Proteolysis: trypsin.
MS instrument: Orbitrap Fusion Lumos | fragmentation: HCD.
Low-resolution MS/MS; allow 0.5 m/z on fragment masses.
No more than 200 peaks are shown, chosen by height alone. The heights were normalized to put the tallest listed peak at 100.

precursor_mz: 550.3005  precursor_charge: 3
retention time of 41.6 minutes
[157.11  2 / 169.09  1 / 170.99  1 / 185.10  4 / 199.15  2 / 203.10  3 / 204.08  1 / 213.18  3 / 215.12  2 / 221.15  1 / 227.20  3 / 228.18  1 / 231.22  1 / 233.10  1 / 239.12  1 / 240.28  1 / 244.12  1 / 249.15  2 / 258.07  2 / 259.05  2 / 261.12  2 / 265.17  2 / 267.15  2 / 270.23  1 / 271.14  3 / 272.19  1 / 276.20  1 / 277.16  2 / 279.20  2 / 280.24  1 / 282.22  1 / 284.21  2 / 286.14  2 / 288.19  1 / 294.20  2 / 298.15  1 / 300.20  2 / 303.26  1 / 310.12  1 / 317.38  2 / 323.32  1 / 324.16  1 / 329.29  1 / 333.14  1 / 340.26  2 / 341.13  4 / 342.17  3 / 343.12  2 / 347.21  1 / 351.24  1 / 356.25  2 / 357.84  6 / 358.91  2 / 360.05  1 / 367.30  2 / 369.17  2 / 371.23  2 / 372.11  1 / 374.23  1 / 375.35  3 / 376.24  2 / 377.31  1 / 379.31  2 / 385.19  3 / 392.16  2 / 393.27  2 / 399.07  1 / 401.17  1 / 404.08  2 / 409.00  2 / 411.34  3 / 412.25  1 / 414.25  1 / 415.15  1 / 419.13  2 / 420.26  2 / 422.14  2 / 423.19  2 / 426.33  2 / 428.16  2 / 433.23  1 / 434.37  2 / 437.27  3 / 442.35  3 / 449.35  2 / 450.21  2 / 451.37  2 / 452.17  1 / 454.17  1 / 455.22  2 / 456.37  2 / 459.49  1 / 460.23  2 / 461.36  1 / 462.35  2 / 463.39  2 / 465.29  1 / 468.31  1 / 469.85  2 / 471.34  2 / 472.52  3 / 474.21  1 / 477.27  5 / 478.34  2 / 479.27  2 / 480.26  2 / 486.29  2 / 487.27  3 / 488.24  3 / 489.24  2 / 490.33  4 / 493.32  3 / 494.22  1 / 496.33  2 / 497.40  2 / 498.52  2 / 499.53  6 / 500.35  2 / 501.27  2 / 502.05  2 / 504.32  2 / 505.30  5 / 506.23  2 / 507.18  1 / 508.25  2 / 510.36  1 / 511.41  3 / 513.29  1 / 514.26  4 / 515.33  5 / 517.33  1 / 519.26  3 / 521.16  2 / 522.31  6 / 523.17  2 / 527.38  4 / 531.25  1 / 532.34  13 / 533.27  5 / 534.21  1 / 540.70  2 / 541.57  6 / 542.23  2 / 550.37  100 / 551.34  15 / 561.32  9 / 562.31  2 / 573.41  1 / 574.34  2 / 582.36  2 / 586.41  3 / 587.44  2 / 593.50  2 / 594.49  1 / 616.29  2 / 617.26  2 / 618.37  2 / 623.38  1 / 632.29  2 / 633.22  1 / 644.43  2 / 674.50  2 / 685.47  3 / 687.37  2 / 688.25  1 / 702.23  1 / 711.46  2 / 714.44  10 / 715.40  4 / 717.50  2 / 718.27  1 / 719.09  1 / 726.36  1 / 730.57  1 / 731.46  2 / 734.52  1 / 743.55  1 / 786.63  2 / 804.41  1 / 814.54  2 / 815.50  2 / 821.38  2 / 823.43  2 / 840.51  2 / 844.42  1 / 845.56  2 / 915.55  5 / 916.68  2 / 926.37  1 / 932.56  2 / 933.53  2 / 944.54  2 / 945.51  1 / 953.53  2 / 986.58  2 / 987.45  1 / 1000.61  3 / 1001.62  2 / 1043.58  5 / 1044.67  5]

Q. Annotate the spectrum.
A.
ion	m/z
y2 +EK	276.20
y3 +V	375.35
y4 +L	488.24
y5 +E	617.26
y6 +P	714.44
y6²⁺	357.84
y7 +M	845.56
y8 +S	932.56
b2 +LL	227.20
b4 +DY	505.30
b6 +LV	717.50
b7 +S	804.41
y6 isotope	715.40

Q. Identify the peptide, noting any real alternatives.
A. LLDYLVSMPELVEK (very high)

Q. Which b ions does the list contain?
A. b2, b4, b6 and b7.